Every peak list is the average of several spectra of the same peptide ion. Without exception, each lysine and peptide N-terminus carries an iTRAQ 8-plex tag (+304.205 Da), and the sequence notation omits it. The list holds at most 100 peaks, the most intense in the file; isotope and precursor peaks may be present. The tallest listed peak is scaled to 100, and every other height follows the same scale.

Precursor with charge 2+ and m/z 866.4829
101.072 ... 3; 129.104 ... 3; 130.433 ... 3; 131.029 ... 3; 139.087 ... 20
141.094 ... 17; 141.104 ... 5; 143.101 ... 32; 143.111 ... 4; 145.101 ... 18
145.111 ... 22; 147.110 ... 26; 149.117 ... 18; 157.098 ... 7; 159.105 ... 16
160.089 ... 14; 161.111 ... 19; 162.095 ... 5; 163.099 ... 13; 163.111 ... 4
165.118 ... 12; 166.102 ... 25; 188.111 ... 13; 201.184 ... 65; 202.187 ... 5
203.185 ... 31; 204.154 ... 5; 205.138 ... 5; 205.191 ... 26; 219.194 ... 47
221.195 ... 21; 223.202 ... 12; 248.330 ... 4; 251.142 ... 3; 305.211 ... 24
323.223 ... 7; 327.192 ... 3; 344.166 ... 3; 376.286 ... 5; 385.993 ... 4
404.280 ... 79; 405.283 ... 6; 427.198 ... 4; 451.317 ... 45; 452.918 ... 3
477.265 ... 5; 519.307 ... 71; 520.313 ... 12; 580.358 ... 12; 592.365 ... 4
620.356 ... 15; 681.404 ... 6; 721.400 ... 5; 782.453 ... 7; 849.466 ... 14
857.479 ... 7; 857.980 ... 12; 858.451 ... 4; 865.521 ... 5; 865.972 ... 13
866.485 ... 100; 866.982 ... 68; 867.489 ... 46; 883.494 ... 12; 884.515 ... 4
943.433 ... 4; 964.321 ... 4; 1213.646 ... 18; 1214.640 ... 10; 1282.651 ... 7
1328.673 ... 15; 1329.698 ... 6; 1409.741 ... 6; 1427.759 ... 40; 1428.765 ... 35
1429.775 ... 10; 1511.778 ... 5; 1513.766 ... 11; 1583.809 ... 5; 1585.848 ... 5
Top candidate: VDTTQTTTEK - firm
Modifications: only the fixed ones
Chemical formula: C59[13C]14H126N18[15N]2O27
Theoretical neutral mass: 1730.9512 Da
Intensity explained: 46%
Cleavages seen: 9 of 9
Protein: PTS system mannose-specific EIID component (manZ, P69805)
Residues: 2-11
Species: Escherichia coli
Order taken from the database: none
Peak labels: 866.485 (prec++), 404.280 (b1), 519.307 (b2), 866.982 (prec++ isotope), 867.489 (prec++ 2nd isotope), 451.317 (y1), 305.211 (whole tag), 1213.646 (y8), 620.356 (b3), 1328.673 (y9), 849.466 (b5), 580.358 (y2), 883.494 (y5), 520.313 (b2 isotope), 857.980 (prec-H2O++ isotope), 1214.640 (y8 isotope), 782.453 (y4), 857.479 (prec-H2O++), 405.283 (b1 isotope), 1329.698 (y9 isotope), 681.404 (y3), 376.286 (a1), 721.400 (b4), 592.365 (a3), 101.072 (immonium Q)

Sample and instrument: Organism: Escherichia coli. The peptide ions were fragmented by HCD.